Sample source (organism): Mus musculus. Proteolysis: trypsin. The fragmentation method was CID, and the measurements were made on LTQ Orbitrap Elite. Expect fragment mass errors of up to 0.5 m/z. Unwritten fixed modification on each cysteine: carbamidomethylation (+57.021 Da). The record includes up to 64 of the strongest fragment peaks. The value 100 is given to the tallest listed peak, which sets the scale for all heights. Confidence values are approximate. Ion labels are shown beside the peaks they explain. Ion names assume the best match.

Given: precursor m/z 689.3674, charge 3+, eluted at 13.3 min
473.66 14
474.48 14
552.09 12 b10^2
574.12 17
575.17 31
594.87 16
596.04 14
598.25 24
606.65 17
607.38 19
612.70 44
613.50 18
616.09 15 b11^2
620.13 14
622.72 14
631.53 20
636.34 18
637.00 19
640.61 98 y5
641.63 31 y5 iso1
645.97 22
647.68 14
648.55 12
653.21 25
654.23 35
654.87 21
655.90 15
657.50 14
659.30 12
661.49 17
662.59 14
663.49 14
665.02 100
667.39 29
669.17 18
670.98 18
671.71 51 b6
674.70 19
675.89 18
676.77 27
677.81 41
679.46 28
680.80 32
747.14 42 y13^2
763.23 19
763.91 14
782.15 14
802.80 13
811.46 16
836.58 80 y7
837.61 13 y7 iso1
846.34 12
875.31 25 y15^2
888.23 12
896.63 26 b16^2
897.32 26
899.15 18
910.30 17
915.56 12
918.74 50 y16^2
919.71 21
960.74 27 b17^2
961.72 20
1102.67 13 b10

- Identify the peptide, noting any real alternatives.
  TESKKPQSSEQPVVHEKK [confident]

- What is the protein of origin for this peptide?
  Calpastatin (Cast, P51125), residues 113 to 130.